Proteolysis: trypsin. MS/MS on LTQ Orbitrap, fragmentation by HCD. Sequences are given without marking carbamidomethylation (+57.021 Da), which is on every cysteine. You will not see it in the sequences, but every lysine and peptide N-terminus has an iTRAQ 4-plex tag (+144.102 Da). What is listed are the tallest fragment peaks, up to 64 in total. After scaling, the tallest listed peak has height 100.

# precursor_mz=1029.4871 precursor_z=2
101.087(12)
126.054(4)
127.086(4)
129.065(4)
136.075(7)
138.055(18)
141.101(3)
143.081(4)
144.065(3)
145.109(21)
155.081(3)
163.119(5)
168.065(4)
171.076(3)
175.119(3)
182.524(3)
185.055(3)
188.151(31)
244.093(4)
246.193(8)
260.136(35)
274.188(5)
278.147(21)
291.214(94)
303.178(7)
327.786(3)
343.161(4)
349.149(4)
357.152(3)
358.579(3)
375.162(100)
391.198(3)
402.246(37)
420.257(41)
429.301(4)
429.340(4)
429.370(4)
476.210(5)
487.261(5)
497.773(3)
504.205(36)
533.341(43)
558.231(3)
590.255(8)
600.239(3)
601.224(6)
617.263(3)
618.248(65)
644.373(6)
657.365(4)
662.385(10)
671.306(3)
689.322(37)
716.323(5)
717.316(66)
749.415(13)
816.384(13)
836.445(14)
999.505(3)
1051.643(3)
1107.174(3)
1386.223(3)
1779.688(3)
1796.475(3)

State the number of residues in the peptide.
15 amino acid residues.

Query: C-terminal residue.
Lysine (K)

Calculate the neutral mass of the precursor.
Using (m/z − 1.00728) × 2, the mass is 2056.960 Da.

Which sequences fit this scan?
1. DN[+0.9840]ENVVNEYSSELEK | firm, 99%

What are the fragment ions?
- 136.075: imm(Y)
- 145.109: intact tag
- 244.093: EN internal
- 260.136: b1
- 274.188: y1-NH3
- 291.214: y1
- 343.161: ENV internal
- 357.152: b2-H2O
- 375.162: b2
- 402.246: y2-H2O
- 420.257: y2
- 476.210: a3
- 504.205: b3
- 533.341: y3
- 590.255: a4
- 600.239: b4-H2O
- 601.224: b4-NH3
- 618.248: b4
- 644.373: y4-H2O
- 662.385: y4
- 689.322: a5
- 717.316: b5
- 749.415: y5
- 816.384: b6
- 836.445: y6
- 999.505: y7

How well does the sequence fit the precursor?
Calculated m/z 1029.4913 implies an error of -4.1 ppm.